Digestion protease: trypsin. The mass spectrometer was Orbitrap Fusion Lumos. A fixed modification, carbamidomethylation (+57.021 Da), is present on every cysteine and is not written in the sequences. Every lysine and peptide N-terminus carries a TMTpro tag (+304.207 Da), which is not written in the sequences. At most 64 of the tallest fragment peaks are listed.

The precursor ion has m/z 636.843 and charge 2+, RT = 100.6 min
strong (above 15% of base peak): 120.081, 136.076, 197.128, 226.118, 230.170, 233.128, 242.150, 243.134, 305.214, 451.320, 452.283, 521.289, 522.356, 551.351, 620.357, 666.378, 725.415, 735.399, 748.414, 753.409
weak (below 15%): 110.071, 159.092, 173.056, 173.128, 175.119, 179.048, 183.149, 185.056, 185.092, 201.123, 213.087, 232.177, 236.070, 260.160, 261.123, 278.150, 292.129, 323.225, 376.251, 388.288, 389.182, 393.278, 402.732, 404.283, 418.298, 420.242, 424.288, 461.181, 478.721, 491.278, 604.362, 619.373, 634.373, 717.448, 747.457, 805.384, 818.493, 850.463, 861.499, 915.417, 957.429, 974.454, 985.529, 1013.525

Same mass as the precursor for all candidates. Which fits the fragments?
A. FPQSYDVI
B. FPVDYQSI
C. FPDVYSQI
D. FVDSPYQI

D. Totals of matched b and y ions: 1 for A, 1 for B, 3 for C and 7 for D.

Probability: 0.99
Assignments:
120.08	Imm-F
136.08	Imm-Y
242.15	y2-H2O
243.13	y2-NH3
260.16	y2
305.21	whole tag
389.18	int(PYQ)
424.29	a1
452.28	b1
551.35	b2
666.38	b3
725.42	a4
735.40	b4-H2O
753.41	b4
850.46	b5
985.53	a6
1013.53	b6